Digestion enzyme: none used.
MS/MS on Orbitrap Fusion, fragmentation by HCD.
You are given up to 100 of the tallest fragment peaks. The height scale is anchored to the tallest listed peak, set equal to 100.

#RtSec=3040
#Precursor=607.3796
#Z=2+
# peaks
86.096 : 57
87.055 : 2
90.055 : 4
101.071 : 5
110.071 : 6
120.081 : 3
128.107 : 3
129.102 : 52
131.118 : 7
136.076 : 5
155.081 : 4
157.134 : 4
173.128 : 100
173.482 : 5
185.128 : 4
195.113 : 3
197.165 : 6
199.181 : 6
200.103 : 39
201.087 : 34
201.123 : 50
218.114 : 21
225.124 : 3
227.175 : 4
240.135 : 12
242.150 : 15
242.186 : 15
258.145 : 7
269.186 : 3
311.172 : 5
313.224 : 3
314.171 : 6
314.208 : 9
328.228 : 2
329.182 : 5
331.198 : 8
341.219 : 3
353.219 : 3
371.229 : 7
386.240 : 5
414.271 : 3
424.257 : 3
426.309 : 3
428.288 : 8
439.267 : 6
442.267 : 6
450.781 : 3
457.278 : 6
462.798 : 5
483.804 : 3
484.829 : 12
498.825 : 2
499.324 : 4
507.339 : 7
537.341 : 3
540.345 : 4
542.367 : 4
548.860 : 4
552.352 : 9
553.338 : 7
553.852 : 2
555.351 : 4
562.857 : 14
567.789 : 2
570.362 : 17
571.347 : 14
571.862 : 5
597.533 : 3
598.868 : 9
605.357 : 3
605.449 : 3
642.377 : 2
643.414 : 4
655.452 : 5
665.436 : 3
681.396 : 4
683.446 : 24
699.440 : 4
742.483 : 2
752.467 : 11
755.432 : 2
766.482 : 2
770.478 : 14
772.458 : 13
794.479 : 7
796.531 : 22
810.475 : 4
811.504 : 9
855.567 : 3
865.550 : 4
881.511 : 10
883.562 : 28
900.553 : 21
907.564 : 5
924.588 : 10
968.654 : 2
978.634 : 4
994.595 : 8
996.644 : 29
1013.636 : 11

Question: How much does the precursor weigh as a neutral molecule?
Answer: Computed: 1212.745 Da. Method: (m/z − 1.00728) × 2.

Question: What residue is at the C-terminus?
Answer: Alanine [A].

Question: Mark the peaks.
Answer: imm(L/I) at 86.096, y1 at 90.055, imm(Q) at 101.071, internal AI-CO at 157.134, a2 at 173.128, internal AI at 185.128, internal LL-CO at 199.181, y2-H2O at 200.103, y2-NH3 at 201.087, b2 at 201.123, y2 at 218.114, internal LL at 227.175, internal KE-H2O at 240.135, internal LQ at 242.150, internal LK at 242.186, internal KE at 258.145, internal EKA-H2O at 311.172, internal KAI at 313.224, y3-NH3 at 314.171, b3 at 314.208, internal EKA at 329.182, y3 at 331.198, b6-H2O++ at 341.219, internal LKE-H2O at 353.219, internal LKE at 371.229, internal KEK at 386.240, internal KAIL at 426.309, y8-NH3++ at 442.267, y8++ at 450.781, internal KEKA at 457.278, b9++ at 498.825, internal LKEK at 499.324, b5-H2O at 553.338, b10-H2O++ at 553.852, y10-NH3++ at 555.351, b10++ at 562.857, b5 at 571.347, precursor-NH3++ at 598.868, y6 at 643.414, b6 at 699.440, a7 at 742.483, b7-H2O at 752.467, y7-NH3 at 755.432, b7 at 770.478, y7 at 772.458, a8 at 855.567, b8-H2O at 865.550, b8 at 883.562, y8 at 900.553, a9 at 968.654, b9-H2O at 978.634, b9 at 996.644, y9 at 1013.636

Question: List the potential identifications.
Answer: SLLKEKAILQA
Match confidence: 99%

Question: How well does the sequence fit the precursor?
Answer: Calc. m/z 607.3794, error +0.4 ppm.